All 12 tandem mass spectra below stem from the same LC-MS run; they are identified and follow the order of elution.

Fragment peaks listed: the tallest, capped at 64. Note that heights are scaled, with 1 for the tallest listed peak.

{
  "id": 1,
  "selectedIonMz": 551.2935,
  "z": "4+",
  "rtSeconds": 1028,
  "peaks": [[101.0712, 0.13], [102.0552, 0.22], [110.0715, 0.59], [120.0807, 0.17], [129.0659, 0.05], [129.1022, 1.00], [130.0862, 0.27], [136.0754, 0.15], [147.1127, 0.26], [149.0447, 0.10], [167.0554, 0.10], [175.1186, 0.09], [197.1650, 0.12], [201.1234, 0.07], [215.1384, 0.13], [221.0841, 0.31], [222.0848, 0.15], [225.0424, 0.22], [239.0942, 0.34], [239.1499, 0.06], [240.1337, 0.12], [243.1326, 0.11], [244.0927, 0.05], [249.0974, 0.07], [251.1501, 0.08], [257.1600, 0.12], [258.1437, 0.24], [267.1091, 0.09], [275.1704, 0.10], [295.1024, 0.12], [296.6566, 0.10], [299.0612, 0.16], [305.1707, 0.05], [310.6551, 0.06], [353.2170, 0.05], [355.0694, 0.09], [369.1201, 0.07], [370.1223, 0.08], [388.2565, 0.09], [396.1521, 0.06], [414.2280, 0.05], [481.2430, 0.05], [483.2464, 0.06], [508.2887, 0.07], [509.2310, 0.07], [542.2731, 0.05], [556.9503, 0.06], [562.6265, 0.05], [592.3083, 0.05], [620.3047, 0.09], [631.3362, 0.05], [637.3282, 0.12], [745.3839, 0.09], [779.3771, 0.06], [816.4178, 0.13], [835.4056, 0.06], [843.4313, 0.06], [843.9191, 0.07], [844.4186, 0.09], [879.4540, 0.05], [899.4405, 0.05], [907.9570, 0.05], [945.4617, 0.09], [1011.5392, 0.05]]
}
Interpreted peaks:
- imm. Q, 101.0712
- imm. E, 102.0552
- imm. H, 110.0715
- y1-H2O, 129.1022
- y1-NH3, 130.0862
- y1, 147.1127
- y2-H2O, 257.1600
- y2-NH3, 258.1437
- y2, 275.1704
- b5-NH3++, 310.6551
- b3-H2O, 353.2170
- y3, 388.2565
- internal-EEH, 396.1521
- b4-NH3, 483.2464
- internal-HLEK, 508.2887
- internal-LEEH, 509.2310
- b14+++, 562.6265
- b5-NH3, 620.3047
- y5, 631.3362
- b5, 637.3282
- y6, 745.3839
- y7, 816.4178
- b14++, 843.4313
- b7, 879.4540
- b15-NH3++, 899.4405
- b15++, 907.9570
- y8, 945.4617
Best candidate: KLEEHLEKLHEANNELQK [99%]

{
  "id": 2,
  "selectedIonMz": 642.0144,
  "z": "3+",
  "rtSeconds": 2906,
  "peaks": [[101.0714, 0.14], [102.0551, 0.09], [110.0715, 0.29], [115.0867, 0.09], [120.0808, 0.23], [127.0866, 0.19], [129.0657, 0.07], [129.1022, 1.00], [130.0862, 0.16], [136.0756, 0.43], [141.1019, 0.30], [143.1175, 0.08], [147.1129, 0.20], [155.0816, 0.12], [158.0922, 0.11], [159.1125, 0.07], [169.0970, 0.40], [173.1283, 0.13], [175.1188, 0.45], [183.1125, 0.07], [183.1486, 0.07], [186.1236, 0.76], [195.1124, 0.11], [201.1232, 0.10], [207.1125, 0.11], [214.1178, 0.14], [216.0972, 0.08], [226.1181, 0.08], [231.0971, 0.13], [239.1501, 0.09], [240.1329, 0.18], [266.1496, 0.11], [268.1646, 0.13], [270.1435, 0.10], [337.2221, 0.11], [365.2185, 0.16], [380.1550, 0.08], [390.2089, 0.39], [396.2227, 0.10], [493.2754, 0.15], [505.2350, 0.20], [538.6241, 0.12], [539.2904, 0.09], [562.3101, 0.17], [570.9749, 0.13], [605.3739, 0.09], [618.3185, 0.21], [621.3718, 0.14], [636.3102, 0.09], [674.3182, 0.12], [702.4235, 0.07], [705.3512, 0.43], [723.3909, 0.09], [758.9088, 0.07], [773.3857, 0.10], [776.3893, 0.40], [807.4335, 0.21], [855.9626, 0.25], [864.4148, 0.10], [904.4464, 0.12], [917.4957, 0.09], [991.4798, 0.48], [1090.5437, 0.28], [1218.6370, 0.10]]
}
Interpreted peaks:
- imm. Q, 101.0714
- y1-NH3, 158.0922
- y1, 175.1188
- a2, 186.1236
- b2, 214.1178
- internal-PPA, 266.1496
- internal-PAV, 268.1646
- internal-VPPA, 365.2185
- y3, 390.2089
- internal-PAVQ, 396.2227
- internal-PPAVQ, 493.2754
- y4, 505.2350
- y15+++, 538.6241
- y16+++, 570.9749
- y5, 618.3185
- internal-PPAVQK, 621.3718
- y6, 705.3512
- y13++, 723.3909
- y14++, 758.9088
- y7, 776.3893
- y15++, 807.4335
- y16++, 855.9626
- y8, 904.4464
- y9, 991.4798
- y10, 1090.5437
- y11, 1218.6370
Best candidate: NVPPAVQKVSQASIDQSR [99%]

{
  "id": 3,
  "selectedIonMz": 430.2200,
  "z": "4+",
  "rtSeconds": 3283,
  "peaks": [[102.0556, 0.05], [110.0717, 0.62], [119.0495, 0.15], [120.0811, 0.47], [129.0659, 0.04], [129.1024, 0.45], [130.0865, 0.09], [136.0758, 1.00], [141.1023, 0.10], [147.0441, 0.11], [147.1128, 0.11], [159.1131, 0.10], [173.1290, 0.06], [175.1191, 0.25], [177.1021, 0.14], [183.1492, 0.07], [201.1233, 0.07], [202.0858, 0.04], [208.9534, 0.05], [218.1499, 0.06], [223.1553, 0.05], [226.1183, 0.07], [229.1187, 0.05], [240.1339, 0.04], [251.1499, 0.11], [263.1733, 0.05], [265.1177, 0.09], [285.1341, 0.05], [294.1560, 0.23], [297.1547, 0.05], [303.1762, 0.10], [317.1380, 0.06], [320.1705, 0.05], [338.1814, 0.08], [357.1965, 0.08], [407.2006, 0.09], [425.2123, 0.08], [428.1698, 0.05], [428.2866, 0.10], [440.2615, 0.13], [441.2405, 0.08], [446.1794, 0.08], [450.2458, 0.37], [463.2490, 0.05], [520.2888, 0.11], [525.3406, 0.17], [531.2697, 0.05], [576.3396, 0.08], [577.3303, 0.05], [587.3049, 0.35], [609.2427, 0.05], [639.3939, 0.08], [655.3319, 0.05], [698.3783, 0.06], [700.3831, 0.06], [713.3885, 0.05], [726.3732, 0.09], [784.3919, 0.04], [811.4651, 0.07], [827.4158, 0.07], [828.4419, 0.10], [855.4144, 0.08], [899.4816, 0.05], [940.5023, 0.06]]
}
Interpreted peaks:
- imm. E, 102.0556
- imm. H, 110.0717
- imm. F, 120.0811
- internal-AG, 129.0659
- imm. Y, 136.0758
- y1, 175.1191
- internal-IH-CO, 223.1553
- internal-PAG, 226.1183
- internal-IH, 251.1499
- a2, 265.1177
- internal-HF, 285.1341
- y4++, 294.1560
- internal-PAGA, 297.1547
- y2, 303.1762
- internal-C[+57.0215]R, 317.1380
- internal-EC[+57.0215]R-H2O, 428.1698
- internal-EC[+57.0215]R, 446.1794
- y3, 450.2458
- y4, 587.3049
- b4, 609.2427
- y5, 700.3831
- y12++, 713.3885
- y7, 828.4419
- y8, 899.4816
Best candidate: YEC[+57.0215]RLPAGAIHFQR [99%]

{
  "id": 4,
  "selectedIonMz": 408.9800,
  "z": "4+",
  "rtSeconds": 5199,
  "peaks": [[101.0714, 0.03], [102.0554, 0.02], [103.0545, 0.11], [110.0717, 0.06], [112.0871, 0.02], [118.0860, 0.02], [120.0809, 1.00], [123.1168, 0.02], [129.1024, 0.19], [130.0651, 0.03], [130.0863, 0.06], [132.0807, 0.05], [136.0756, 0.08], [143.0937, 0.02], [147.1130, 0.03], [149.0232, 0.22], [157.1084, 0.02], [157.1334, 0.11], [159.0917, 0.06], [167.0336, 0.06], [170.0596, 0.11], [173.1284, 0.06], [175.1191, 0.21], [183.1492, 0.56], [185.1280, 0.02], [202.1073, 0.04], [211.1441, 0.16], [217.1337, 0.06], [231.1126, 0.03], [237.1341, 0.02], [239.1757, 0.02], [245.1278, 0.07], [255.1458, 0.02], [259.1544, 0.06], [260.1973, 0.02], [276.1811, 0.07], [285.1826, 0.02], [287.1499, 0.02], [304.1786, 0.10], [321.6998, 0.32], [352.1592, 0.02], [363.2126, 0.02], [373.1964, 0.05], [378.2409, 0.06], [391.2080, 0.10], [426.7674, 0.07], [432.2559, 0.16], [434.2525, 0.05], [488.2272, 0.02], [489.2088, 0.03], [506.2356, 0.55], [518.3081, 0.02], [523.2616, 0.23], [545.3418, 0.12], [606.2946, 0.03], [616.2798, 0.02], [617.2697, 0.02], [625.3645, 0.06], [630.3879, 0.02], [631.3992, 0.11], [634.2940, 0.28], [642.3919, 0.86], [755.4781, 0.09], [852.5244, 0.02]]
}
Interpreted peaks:
- imm. Q, 101.0714
- imm. E, 102.0554
- imm. R-NH3, 112.0871
- imm. F, 120.0809
- y1-H2O, 157.1084
- y1, 175.1191
- internal-PL-CO, 183.1492
- internal-PL, 211.1441
- internal-FP-CO, 217.1337
- internal-FP, 245.1278
- a2, 276.1811
- b2-NH3, 287.1499
- b2, 304.1786
- y5++, 321.6998
- a3, 363.2126
- b3-H2O, 373.1964
- y6++, 378.2409
- b3, 391.2080
- y7++, 426.7674
- y3, 432.2559
- b4-H2O, 488.2272
- b4-NH3, 489.2088
- b4, 506.2356
- y4, 545.3418
- a5, 606.2946
- b5-H2O, 616.2798
- b5-NH3, 617.2697
- y5-NH3, 625.3645
- b5, 634.2940
- y5, 642.3919
- y6, 755.4781
- y7, 852.5244
Best candidate: RFSDQFPLPLKER [90%]

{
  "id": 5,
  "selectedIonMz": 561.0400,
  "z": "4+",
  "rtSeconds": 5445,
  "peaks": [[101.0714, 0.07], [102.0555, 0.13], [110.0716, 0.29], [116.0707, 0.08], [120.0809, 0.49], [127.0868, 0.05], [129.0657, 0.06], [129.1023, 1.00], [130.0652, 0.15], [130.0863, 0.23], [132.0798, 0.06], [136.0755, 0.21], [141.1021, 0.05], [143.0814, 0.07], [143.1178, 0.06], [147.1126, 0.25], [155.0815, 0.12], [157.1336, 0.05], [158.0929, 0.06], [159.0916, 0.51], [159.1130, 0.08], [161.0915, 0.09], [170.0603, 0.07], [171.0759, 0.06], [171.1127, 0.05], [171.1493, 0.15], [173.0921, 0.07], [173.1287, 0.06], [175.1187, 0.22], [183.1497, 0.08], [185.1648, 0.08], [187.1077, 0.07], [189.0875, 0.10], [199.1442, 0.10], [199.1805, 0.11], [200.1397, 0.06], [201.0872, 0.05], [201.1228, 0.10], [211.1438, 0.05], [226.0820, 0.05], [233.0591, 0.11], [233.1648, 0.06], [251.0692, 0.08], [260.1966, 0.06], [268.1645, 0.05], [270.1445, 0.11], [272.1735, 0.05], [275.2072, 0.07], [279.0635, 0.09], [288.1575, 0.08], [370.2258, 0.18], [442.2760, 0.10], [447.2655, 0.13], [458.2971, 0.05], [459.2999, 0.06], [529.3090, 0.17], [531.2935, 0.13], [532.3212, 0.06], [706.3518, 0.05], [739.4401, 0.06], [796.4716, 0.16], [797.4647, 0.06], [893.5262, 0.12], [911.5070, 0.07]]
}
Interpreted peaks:
- imm. Q, 101.0714
- imm. E, 102.0555
- imm. H, 110.0716
- y1-H2O, 129.1023
- y1-NH3, 130.0863
- y1, 147.1126
- imm. W, 159.0916
- a2, 161.0915
- b2-H2O, 171.0759
- b2, 189.0875
- b3-H2O, 270.1445
- y2, 275.2072
- b3, 288.1575
- y4, 532.3212
- y11++, 706.3518
- y7, 911.5070
Best candidate: TSVVVGTWNQEEHIEWAKK [90%]

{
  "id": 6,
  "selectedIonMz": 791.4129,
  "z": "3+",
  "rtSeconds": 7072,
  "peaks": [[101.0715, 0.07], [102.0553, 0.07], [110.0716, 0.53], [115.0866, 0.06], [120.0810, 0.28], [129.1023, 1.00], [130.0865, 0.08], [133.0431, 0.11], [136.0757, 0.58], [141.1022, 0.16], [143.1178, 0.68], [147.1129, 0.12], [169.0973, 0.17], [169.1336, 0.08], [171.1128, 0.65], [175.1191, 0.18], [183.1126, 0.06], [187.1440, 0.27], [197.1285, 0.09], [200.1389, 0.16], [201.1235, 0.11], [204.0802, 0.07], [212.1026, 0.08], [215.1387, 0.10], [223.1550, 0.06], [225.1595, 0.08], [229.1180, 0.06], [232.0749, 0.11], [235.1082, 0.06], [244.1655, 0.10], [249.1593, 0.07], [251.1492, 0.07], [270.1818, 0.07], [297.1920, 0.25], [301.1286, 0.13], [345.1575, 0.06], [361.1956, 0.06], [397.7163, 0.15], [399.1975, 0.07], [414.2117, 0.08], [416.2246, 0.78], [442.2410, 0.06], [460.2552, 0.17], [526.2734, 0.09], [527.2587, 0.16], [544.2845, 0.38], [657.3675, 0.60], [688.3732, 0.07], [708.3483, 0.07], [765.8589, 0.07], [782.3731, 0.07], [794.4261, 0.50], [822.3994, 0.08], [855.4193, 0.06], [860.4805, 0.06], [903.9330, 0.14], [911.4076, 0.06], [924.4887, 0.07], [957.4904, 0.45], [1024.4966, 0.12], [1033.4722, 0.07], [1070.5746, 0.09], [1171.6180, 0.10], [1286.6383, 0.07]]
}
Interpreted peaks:
- imm. Q, 101.0715
- imm. E, 102.0553
- imm. H, 110.0716
- imm. Y, 136.0757
- internal-PA-CO, 141.1022
- a2, 143.1178
- internal-PA, 169.0973
- internal-VP-CO, 169.1336
- b2, 171.1128
- y1, 175.1191
- internal-TI-CO, 187.1440
- internal-VP, 197.1285
- internal-AK, 200.1389
- internal-LD-CO, 201.1235
- internal-TI, 215.1387
- internal-HL-CO, 223.1550
- internal-LD, 229.1180
- internal-HL, 251.1492
- b3, 270.1818
- internal-PAK, 297.1920
- internal-YH, 301.1286
- y7++, 397.7163
- y4-NH3, 399.1975
- internal-IYH, 414.2117
- y4, 416.2246
- internal-PAKY, 460.2552
- y5-H2O, 526.2734
- y5-NH3, 527.2587
- y5, 544.2845
- y6, 657.3675
- y12++, 708.3483
- y13++, 765.8589
- y7, 794.4261
- y14++, 822.3994
- y15++, 903.9330
- y8, 957.4904
- y9, 1070.5746
- y10, 1171.6180
- y11, 1286.6383
Best candidate: AVVPAKYLDEDTIYHLQPSGR [99%]

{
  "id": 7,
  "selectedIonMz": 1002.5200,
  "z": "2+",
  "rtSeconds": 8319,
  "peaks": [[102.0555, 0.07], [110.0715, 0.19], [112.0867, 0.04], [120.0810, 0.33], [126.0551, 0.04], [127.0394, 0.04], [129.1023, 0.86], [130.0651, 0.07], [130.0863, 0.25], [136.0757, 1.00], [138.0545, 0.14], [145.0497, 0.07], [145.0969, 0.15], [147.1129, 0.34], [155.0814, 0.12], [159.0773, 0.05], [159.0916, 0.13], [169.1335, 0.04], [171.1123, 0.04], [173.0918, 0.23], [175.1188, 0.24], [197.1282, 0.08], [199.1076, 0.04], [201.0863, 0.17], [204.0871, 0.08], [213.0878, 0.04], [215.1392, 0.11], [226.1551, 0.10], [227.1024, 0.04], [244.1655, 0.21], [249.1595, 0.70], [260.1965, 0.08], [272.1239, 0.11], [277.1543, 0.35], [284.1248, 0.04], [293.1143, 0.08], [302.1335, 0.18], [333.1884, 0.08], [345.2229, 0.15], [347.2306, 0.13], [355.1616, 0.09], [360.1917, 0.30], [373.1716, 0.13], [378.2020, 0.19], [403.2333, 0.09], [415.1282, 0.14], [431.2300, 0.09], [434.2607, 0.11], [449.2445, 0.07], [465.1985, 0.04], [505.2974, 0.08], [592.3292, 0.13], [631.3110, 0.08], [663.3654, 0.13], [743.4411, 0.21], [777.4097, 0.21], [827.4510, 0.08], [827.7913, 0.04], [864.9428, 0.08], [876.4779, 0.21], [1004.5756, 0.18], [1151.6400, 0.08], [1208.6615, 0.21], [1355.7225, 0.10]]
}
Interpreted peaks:
- imm. E, 102.0555
- imm. F, 120.0810
- y1-H2O, 129.1023
- y1-NH3, 130.0863
- imm. Y, 136.0757
- internal-TA-CO, 145.0969
- y1, 147.1129
- internal-TA-H2O, 155.0814
- internal-AS, 159.0773
- internal-TA, 173.0918
- internal-LT-H2O, 197.1282
- internal-AE, 201.0863
- internal-LT, 215.1392
- a2, 249.1595
- y2, 260.1965
- internal-AEA, 272.1239
- b2, 277.1543
- internal-TAE-H2O, 284.1248
- internal-TAE, 302.1335
- y3, 347.2306
- b3-H2O, 360.1917
- internal-TAEA, 373.1716
- b3, 378.2020
- b4-H2O, 431.2300
- y4, 434.2607
- y5, 505.2974
- y6, 592.3292
- b6-H2O, 631.3110
- y7, 663.3654
- y8, 777.4097
- y9, 876.4779
- y10, 1004.5756
- y11, 1151.6400
- y12, 1208.6615
- y13, 1355.7225
Best candidate: YLTAEAFGFKVNASASSLK [90%]

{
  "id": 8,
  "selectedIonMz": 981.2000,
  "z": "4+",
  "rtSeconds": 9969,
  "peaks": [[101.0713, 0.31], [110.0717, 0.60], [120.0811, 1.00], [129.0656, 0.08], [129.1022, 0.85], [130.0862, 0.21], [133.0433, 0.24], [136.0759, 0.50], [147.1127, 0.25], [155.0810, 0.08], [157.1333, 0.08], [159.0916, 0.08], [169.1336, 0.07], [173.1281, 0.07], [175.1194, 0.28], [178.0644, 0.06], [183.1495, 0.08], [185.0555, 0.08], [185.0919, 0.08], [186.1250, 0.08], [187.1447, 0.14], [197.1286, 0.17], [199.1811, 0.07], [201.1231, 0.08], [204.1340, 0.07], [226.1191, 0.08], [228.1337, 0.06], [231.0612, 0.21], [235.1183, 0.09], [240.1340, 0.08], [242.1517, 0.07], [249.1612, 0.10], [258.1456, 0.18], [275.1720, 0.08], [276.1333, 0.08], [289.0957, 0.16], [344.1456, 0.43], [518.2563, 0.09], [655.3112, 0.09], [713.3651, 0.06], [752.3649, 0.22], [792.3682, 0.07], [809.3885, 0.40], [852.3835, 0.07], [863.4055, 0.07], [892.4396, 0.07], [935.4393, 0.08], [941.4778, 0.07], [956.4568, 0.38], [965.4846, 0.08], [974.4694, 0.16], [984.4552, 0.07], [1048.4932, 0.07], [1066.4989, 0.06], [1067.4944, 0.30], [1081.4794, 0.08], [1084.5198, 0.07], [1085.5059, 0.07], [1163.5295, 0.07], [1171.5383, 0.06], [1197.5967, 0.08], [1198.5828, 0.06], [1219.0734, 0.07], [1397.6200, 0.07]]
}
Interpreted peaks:
- imm. Q, 101.0713
- imm. H, 110.0717
- imm. F, 120.0811
- internal-AG, 129.0656
- y1-H2O, 129.1022
- y1-NH3, 130.0862
- imm. C(cam), 133.0433
- y1, 147.1127
- internal-GP, 155.0810
- internal-PV-CO, 169.1336
- internal-PV, 197.1286
- internal-LN, 228.1337
- b2, 231.0612
- internal-HP, 235.1183
- internal-QI, 242.1517
- y2-NH3, 258.1456
- y2, 275.1720
- internal-FQ, 276.1333
- internal-QC[+57.0215], 289.0957
- b3, 344.1456
- y4, 518.2563
- y5, 655.3112
- y6, 752.3649
- y7-NH3, 792.3682
- y7, 809.3885
- b8, 852.3835
- y8, 956.4568
- b10, 1048.4932
- y9-H2O, 1066.4989
- y9-NH3, 1067.4944
- y9, 1084.5198
- y10, 1197.5967
- b13, 1397.6200
Best candidate: DDILNGSHPVSFDKAC[+57.0215]EFAGFQC[+57.0215]QIQFGPHNEQK at M+1 [85%]

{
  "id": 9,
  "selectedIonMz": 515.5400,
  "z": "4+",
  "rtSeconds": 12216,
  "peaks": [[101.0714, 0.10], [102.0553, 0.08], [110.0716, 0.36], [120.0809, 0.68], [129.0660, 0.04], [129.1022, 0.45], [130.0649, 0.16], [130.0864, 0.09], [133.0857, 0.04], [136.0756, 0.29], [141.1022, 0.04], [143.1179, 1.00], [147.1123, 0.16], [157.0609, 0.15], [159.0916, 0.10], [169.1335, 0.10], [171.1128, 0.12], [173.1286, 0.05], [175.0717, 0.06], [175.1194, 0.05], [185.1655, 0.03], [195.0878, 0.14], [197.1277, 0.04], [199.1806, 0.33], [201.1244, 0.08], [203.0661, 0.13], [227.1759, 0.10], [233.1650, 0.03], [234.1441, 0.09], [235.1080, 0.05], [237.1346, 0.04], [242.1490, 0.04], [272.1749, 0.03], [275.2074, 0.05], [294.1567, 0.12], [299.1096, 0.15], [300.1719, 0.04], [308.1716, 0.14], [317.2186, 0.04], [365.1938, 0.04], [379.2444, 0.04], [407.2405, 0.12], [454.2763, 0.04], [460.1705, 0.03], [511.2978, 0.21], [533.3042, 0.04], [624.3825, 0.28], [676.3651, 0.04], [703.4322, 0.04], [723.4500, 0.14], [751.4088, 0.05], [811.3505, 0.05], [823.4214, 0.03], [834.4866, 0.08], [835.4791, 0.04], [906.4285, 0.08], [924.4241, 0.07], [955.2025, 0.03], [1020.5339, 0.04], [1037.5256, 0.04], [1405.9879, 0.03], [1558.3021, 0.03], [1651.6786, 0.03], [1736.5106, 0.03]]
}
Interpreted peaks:
- imm. Q, 101.0714
- imm. E, 102.0553
- imm. H, 110.0716
- y1-H2O, 129.1022
- y1-NH3, 130.0864
- a2, 143.1179
- y1, 147.1123
- b2, 171.1128
- y2-NH3, 201.1244
- internal-GHV, 294.1567
- internal-LGH, 308.1716
- y3, 317.2186
- internal-GHVA, 365.1938
- internal-VLGH, 407.2405
- y4, 454.2763
- y5, 511.2978
- y6, 624.3825
- y7, 723.4500
- y8-NH3, 834.4866
Best candidate: GLSDEQIHTILQVLGHVAK at M+1 [90%]

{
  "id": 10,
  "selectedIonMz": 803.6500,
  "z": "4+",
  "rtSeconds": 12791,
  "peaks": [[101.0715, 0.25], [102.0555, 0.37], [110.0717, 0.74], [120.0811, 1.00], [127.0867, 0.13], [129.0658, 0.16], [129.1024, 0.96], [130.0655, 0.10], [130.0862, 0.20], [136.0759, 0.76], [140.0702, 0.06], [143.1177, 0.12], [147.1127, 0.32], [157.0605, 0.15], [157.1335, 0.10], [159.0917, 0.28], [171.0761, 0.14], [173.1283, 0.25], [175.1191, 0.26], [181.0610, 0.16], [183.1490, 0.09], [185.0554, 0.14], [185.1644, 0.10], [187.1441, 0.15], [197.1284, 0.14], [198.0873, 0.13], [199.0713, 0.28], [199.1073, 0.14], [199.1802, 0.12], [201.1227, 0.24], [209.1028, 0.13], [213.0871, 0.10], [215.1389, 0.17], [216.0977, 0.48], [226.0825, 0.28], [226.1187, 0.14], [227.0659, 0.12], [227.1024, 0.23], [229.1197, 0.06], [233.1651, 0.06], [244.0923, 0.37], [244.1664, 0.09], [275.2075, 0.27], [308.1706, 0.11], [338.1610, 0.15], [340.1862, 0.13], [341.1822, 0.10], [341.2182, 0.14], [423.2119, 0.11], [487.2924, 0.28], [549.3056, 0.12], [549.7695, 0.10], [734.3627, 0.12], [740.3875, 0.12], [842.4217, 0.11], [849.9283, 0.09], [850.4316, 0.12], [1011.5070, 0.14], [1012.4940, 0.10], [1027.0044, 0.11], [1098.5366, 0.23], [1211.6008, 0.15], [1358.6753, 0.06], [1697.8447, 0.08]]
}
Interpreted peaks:
- imm. Q, 101.0715
- imm. E, 102.0555
- imm. H, 110.0717
- imm. F, 120.0811
- y1-H2O, 129.1024
- y1-NH3, 130.0862
- y1, 147.1127
- imm. W, 159.0917
- a2, 216.0977
- b2-H2O, 226.0825
- b2-NH3, 227.0659
- b2, 244.0923
- y2, 275.2075
- internal-VHA, 308.1706
- internal-PEL, 340.1862
- internal-PDK, 341.1822
- internal-WVH, 423.2119
- y4, 487.2924
- y9++, 549.7695
- y8, 1011.5070
- y17++, 1027.0044
- y9, 1098.5366
- y10, 1211.6008
- y11, 1358.6753
- y14, 1697.8447
Best candidate: NEDSQSIVWVHAFPELFLSC[+57.0215]LNHPDKK at M+1 [90%]

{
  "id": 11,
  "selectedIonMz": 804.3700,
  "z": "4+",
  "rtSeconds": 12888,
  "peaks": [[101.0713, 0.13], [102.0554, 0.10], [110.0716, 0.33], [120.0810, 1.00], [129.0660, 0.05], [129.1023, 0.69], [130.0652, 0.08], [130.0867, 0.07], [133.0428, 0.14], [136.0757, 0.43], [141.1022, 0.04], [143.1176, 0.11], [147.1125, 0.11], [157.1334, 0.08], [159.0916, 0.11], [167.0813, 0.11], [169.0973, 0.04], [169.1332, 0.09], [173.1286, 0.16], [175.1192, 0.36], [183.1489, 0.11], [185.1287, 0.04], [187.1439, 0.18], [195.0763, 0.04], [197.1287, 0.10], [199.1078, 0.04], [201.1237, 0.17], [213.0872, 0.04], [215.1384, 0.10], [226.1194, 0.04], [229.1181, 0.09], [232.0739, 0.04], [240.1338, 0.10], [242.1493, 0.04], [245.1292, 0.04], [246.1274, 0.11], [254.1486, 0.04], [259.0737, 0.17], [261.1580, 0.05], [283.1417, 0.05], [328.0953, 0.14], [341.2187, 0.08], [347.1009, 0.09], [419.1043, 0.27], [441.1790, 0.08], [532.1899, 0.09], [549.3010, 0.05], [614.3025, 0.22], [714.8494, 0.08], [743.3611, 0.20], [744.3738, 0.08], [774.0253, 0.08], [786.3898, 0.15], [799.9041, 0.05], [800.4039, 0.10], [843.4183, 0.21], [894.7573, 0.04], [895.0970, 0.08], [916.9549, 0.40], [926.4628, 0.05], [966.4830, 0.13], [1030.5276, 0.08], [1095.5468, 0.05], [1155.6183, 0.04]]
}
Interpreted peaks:
- a1, 101.0713
- imm. E, 102.0554
- imm. H, 110.0716
- imm. F, 120.0810
- imm. C(cam), 133.0428
- y1, 175.1192
- internal-GPV, 254.1486
- internal-C[+57.0215]AD, 347.1009
- y5, 614.3025
- y12++, 714.8494
- y13++, 743.3611
- b20+++, 786.3898
- y14++, 799.9041
- y15++, 843.4183
- y23+++, 894.7573
- y23+++ isotope, 895.0970
- y16++, 916.9549
- y17++, 966.4830
- y18++, 1030.5276
Best candidate: QMC[+57.0215]IC[+57.0215]ADFEKVFSIGPVFRAEDSNTHR [90%]

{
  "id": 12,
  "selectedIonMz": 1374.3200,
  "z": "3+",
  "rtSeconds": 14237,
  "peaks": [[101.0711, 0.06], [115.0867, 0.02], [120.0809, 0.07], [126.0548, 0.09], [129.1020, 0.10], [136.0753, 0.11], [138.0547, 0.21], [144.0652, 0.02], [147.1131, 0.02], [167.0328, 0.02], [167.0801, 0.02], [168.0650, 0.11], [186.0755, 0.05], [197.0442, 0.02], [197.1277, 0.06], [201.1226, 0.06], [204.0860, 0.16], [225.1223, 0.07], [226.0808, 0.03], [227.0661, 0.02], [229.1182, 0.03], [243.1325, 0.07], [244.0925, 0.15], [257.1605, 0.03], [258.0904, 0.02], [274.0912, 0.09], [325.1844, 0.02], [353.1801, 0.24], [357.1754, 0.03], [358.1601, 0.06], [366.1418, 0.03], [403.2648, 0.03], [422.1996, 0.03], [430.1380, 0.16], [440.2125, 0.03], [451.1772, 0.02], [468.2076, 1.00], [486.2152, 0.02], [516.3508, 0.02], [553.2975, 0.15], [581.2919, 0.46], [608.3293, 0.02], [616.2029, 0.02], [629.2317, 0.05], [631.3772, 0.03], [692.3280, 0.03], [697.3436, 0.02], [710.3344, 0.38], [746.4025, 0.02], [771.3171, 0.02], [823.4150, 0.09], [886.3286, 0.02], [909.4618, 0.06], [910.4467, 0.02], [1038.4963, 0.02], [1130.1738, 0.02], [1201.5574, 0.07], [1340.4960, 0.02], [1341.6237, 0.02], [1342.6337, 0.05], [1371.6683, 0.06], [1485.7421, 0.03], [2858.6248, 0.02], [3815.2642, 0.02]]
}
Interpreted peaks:
- imm. Q, 101.0711
- y1-H2O, 129.1020
- imm. Y, 136.0753
- y1, 147.1131
- a2, 197.1277
- internal-LS, 201.1226
- b2, 225.1223
- internal-DL, 229.1182
- internal-LE, 243.1325
- internal-QD, 244.0925
- y2-H2O, 257.1605
- internal-PC[+57.0215], 258.0904
- a3, 325.1844
- b3, 353.1801
- internal-IQD, 357.1754
- internal-DLE, 358.1601
- y3, 403.2648
- internal-DPC[+57.0215]G, 430.1380
- a4, 440.2125
- b4-NH3, 451.1772
- b4, 468.2076
- internal-QDLE, 486.2152
- y4, 516.3508
- a5, 553.2975
- b5, 581.2919
- internal-PC[+57.0215]GDAQ, 629.2317
- y5, 631.3772
- b6-H2O, 692.3280
- b6, 710.3344
- y6, 746.4025
- b7, 823.4150
- y7, 909.4618
- b8, 910.4467
- y8, 1038.4963
- y9, 1201.5574
- y25++, 1341.6237
- y11, 1371.6683
Best candidate: [-17.0265]-QIQDLELSSVEVDPC[+57.0215]GDAQAAAEGAVLGLYEYDDLKQK [90%]

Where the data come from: The sample under study is from Homo sapiens. Conditions of this sample: material: primary fibroblasts; treatment: interleukin 1-beta; extract: cytoplasmic fraction; method: Q Exactive, data-dependent, label-free. Enzyme used for proteolysis: trypsin. The spectra were recorded with HCD fragmentation.